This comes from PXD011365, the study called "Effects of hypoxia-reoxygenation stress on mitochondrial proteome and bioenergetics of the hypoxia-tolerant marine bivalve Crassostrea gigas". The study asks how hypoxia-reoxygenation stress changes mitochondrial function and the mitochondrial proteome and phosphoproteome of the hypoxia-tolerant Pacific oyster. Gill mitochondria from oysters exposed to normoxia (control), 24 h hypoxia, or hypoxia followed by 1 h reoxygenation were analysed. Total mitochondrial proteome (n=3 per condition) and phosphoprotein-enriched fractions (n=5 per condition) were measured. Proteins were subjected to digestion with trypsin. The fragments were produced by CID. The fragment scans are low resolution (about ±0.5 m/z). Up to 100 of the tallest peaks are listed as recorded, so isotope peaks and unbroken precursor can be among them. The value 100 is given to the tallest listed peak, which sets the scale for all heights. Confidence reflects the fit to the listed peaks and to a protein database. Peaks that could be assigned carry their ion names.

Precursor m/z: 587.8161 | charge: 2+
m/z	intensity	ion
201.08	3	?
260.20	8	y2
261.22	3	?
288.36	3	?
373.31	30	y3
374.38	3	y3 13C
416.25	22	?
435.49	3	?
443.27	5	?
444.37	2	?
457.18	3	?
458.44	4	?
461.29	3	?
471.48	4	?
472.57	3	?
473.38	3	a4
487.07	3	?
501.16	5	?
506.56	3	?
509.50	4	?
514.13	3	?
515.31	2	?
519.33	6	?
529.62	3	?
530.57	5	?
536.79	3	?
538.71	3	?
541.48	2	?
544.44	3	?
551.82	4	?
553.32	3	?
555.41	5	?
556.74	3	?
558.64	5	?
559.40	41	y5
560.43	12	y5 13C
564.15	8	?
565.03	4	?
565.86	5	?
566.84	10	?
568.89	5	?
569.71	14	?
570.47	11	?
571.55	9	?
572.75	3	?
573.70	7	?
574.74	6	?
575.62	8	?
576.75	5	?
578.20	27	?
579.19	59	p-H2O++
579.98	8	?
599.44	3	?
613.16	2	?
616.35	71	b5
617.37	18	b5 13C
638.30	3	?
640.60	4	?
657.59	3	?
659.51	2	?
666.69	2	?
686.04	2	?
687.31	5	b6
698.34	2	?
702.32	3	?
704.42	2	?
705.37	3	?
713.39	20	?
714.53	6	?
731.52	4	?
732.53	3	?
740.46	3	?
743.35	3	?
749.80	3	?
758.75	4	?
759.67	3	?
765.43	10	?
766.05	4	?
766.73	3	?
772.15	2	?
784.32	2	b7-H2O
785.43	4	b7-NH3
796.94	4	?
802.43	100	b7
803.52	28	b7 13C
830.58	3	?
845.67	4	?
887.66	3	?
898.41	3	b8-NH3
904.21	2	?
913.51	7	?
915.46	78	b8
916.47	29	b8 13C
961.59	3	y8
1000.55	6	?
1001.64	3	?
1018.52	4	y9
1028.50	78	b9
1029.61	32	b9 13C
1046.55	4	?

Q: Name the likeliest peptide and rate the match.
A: RGWTDADLIK
ID confidence: secure

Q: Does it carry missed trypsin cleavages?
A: After R1; 1 in total.

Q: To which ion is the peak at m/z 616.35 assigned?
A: The ion observed at m/z 616.35 is b5. It represents the first 5 residues (RGWTD), charge 1+.

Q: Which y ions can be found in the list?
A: y2, y3, y5, y8 and y9.

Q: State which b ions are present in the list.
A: b5, b6, b7, b8 and b9.